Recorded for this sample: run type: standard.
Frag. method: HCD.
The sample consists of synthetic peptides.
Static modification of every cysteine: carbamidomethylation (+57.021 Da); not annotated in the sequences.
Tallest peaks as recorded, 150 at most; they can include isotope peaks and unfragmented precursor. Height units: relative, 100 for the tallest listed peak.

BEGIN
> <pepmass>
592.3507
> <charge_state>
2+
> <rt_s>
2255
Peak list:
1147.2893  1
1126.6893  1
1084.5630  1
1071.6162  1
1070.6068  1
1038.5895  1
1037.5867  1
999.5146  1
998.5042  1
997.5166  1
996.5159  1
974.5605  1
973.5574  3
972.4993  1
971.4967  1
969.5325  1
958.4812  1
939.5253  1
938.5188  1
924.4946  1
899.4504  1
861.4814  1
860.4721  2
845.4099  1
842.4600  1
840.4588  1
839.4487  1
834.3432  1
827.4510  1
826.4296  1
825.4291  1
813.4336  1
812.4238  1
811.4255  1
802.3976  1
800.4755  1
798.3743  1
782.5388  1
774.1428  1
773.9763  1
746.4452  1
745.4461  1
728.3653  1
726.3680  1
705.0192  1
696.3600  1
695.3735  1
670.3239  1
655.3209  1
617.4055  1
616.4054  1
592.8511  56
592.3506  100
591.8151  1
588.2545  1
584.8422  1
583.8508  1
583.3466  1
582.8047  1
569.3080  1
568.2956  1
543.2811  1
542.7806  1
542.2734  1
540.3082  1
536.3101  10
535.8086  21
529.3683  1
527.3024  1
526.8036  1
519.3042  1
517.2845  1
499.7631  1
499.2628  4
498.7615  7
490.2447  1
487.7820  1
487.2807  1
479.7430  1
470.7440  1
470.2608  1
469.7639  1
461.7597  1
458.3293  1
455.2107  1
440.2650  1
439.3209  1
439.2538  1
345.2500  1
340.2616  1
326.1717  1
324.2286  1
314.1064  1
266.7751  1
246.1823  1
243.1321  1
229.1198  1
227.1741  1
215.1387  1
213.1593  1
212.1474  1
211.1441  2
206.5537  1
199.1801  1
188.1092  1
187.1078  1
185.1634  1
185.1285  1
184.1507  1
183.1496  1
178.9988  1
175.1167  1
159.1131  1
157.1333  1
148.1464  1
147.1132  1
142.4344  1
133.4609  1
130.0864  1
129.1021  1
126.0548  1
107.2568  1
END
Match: IPLDESAIVVK [99%]
Chemical formula: C54H94N12O17
Calculated mass: 1182.6860 Da
Cleavages seen: 10 of 10
Stretches of unproven order: none
What each peak is:
ion	m/z
y1-H2O	129.1021
y1-NH3	130.0864
y1	147.1132
internal AI-CO	157.1333
a2	183.1496
a2 13C	184.1507
internal AI	185.1285
internal IV-CO	185.1634
b2	211.1441
b2 13C	212.1474
internal IV	213.1593
internal LD	229.1198
y2	246.1823
b3	324.2286
internal PLD	326.1717
y3	345.2500
b4	439.2538
internal PLDE	455.2107
y4	458.3293
y9 2+	487.2807
y9 2+ 13C	487.7820
y10-H2O 2+	526.8036
y10-H2O 2+ 13C	527.3024
y5	529.3683
y10 2+	535.8086
y10 2+ 13C	536.3101
b5	568.2956
parent-H2O 2+	583.3466
parent-H2O 2+ 13C	583.8508
parent 2+	592.3506
parent 2+ 13C	592.8511
y6	616.4054
y6 13C	617.4055
b7	726.3680
y7	745.4461
y7 13C	746.4452
b8	839.4487
b8 13C	840.4588
y8-H2O	842.4600
y8	860.4721
y8 13C	861.4814
b9	938.5188
b9 13C	939.5253
y9	973.5574
y9 13C	974.5605
b10	1037.5867
b10 13C	1038.5895
y10	1070.6068
y10 13C	1071.6162